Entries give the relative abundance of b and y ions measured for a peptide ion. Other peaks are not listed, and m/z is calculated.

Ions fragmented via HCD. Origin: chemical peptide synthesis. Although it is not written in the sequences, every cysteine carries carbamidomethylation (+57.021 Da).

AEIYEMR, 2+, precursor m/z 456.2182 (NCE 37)
175.12 47 y1+
201.09 66 b2+
299.64 1 y4++
306.16 96 y2+
314.17 1 b3+
435.20 34 y3+
598.27 100 y4+
711.35 71 y5+
840.39 6 y6+

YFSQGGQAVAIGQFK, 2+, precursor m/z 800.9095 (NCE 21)
147.11 45 y1+
294.18 19 y2+
311.14 50 b2+
398.17 19 b3+
479.26 94 y4+
526.23 27 b4+
592.35 32 y5+
602.33 21 y12++
645.84 100 y13++
663.38 87 y6+
719.38 40 y14++
762.45 40 y7+
833.49 44 y8+
938.44 33 b9+
1018.57 36 y10+
1075.59 73 y11+
1122.56 24 b11+
1203.65 33 y12+
1290.68 30 y13+

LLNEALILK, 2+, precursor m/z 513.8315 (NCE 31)
147.11 6 y1+
227.18 23 b2+
260.20 11 y2+
341.22 4 b3+
373.28 11 y3+
400.75 1 y7++
457.29 2 y8++
470.26 1 b4+
486.36 8 y4+
541.30 18 b5+
557.40 14 y5+
654.38 6 b6+
686.44 15 y6+
767.47 1 b7+
800.49 100 y7+
913.57 25 y8+

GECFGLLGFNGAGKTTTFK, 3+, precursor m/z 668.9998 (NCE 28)
147.11 4 y1+
187.07 19 b2+
294.18 6 y2+
347.10 35 b3+
391.72 1 y7++
395.23 3 y3+
455.75 3 y9++
494.17 2 b4+
496.28 2 y4+
512.77 8 y10++
551.19 3 b5+
586.31 9 y11++
597.32 6 y5+
614.82 61 y12++
664.28 5 b6+
671.36 69 y13++
725.42 3 y6+
727.90 20 y14++
756.41 100 y15++
777.36 2 b7+
782.44 9 y7+
829.95 62 y16++
834.38 1 b8+
853.48 4 y8+
909.96 34 y17++
1024.54 9 y10+
1171.61 4 y11+
1228.63 11 y12+
1341.72 3 y13+

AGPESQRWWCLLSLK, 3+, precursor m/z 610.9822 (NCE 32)
129.07 11 b2+
147.11 23 y1+
226.12 4 b3+
260.20 12 y2+
347.23 20 y3+
355.16 3 b4+
363.68 1 b7++
367.22 1 y6++
442.19 2 b5+
456.72 1 b8++
460.31 10 y4+
549.76 1 b9++
573.40 9 y5+
629.77 1 b10++
631.35 8 y9++
695.38 15 y10++
726.35 2 b7+
733.43 17 y6+
738.89 100 y11++
742.86 1 b12++
803.41 75 y12++
851.94 29 y13++
880.45 17 y14++
912.43 2 b8+
919.51 6 y7+
1098.51 1 b9+
1105.59 2 y8+